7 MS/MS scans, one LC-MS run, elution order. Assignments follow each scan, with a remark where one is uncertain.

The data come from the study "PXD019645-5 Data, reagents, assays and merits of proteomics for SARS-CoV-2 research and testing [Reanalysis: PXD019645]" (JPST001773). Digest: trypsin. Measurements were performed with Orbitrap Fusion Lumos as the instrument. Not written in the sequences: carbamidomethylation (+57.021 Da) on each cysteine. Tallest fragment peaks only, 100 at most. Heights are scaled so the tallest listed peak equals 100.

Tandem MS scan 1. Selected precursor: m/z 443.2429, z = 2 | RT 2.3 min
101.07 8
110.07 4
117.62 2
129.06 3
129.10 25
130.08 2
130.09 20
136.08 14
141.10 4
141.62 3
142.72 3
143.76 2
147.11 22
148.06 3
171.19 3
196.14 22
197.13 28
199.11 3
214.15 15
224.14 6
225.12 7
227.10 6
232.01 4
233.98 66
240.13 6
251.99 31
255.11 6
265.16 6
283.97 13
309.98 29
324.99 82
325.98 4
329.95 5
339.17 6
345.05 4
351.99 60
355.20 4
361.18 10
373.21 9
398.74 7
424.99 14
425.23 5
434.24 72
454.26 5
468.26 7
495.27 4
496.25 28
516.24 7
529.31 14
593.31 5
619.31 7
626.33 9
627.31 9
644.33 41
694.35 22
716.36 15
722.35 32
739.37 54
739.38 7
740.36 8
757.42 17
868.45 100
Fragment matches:
101.07  a1
129.10  y1-18
130.09  y1-17
147.11  y1
214.15  a2
224.14  b2-18
225.12  b2-17
265.16  y4^2
339.17  b3-18
355.20  y3-18
361.18  b6-18^2
373.21  y3
434.24  p-18^2
495.27  b4-18
496.25  b4-17
529.31  y4
593.31  b5-17
626.33  y5-18
627.31  y5-17
644.33  y5
722.35  b6-17
739.37  b6
757.42  y6
ID: QLDRPEK (fairly confident)
Chemical formula: C37H64N12O13
Monoisotopic mass: 884.4716 Da
Intensity explained: 41%

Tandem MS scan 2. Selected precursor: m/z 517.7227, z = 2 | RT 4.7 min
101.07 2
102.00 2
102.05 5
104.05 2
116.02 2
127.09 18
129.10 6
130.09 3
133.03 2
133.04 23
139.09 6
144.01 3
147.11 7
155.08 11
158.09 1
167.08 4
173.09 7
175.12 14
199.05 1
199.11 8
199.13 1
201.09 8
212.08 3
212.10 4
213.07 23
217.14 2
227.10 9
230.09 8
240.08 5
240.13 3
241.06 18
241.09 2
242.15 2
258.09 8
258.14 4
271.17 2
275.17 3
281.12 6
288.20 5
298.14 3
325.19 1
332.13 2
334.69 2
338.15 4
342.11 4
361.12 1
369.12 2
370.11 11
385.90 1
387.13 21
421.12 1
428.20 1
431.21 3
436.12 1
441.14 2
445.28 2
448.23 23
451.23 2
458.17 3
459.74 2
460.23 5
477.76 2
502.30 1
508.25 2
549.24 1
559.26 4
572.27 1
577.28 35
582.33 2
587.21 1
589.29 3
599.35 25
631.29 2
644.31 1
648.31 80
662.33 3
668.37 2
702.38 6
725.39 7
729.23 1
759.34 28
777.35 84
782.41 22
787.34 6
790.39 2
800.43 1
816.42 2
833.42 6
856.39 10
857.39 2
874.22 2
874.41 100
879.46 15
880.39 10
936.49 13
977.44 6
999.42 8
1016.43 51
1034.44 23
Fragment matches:
102.05  imm. E
104.05  imm. M
133.04  a1
158.09  y1-17
175.12  y1
199.11  int(PE-28)
227.10  int(PE)
230.09  a2
240.08  b2-18
258.09  b2
369.12  b3-18
387.13  b3
631.29  y5-17
648.31  y5
759.34  y6-18
777.35  y6
856.39  y7-18
857.39  y7-17
874.41  y7
1034.44  p
ID: CPEMVENR (leaning)
Likely co-fragmented peptide: AEMLQNEAK (2+), giving y1 147.11, b2 201.09, b3 332.13, y5 589.29, y6 702.38, y7 833.42

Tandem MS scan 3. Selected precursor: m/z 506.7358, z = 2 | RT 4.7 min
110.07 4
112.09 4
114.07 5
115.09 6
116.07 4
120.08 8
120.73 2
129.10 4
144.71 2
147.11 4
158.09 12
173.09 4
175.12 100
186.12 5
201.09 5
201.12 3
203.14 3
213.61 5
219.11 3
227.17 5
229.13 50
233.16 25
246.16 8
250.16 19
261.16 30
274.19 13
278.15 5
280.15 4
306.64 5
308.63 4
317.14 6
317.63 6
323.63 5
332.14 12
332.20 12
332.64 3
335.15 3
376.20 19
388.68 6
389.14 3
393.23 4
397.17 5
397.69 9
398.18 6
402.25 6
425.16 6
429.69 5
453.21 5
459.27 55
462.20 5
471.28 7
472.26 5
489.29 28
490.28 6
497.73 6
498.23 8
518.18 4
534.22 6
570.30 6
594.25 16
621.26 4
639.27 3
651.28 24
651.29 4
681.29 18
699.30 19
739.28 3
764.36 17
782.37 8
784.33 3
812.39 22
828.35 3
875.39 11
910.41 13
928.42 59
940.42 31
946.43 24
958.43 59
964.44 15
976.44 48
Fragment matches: no ion series assigned
ID: no confident match

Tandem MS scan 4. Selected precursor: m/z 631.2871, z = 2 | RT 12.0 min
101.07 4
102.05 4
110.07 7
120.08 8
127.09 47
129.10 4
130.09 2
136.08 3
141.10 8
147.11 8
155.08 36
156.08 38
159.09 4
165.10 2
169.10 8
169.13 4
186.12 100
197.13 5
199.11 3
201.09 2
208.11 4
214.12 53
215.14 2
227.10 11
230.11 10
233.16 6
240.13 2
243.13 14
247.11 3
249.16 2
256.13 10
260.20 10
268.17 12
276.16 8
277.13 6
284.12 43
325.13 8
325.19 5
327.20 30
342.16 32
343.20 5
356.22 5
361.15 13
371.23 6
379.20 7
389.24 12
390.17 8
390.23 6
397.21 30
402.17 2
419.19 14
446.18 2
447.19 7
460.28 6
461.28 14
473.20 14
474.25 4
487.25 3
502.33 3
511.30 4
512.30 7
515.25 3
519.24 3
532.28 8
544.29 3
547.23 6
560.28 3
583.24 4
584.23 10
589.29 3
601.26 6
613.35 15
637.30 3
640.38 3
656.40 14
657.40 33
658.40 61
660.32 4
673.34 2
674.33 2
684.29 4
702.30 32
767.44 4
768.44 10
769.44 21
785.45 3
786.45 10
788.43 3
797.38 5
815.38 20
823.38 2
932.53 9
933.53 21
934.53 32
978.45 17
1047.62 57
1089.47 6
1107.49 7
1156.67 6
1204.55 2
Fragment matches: no ion series assigned
ID: no confident match

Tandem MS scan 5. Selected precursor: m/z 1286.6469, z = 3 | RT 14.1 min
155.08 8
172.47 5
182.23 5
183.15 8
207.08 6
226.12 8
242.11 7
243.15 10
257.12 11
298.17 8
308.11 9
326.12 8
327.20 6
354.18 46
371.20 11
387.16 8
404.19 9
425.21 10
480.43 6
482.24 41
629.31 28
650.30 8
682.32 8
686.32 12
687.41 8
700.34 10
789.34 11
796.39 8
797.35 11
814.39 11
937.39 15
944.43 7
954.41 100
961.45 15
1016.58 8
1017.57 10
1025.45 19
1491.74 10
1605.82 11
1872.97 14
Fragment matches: no ion series assigned
ID: none found

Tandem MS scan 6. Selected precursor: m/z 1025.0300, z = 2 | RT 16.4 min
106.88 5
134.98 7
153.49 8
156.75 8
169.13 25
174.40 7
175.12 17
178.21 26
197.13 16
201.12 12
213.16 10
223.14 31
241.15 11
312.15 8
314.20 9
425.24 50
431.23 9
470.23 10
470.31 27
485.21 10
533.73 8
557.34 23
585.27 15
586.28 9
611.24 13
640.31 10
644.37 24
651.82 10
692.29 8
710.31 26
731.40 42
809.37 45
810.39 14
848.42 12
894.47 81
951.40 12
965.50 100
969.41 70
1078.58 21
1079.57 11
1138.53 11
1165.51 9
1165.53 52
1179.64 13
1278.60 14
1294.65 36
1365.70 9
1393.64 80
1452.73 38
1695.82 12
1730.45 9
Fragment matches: no ion series assigned
ID: no confident match

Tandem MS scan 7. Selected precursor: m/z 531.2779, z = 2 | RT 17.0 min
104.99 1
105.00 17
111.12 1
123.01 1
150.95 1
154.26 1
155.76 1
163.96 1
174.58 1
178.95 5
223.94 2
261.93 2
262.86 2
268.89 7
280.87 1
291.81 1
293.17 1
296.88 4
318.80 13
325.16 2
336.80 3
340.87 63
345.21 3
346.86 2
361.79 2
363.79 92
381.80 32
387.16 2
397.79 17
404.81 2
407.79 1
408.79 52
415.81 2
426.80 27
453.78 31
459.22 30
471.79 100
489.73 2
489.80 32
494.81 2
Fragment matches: no ion series assigned
ID: no confident match